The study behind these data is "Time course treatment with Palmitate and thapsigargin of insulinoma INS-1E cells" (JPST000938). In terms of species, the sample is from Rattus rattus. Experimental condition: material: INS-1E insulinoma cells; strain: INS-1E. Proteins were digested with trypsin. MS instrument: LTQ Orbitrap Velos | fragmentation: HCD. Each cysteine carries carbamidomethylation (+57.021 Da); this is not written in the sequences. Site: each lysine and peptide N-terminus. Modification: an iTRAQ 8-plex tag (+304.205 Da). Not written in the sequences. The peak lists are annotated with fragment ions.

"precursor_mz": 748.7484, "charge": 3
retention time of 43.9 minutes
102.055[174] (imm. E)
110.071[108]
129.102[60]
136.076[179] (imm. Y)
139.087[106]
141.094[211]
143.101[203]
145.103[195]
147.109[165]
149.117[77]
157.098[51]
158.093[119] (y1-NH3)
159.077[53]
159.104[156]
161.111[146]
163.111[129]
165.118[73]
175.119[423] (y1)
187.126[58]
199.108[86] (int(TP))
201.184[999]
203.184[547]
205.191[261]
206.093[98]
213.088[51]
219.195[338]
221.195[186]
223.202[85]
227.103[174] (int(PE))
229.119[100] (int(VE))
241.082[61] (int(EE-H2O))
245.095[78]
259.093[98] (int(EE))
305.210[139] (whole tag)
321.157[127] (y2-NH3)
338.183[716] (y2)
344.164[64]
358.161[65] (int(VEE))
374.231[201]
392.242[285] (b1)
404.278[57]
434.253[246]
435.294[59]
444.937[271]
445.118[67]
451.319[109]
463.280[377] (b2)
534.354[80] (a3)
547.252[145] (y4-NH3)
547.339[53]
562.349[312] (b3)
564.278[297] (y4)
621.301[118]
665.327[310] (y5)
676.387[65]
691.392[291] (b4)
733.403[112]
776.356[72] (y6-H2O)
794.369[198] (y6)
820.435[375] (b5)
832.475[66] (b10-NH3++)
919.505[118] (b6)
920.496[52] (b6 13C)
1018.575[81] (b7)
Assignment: SAVEEVVKETPEYR (confidence 0.99)
Precursor mass error: -1.1 ppm
Share of listed intensity explained: 49%
Measured neutral mass: 2243.223 Da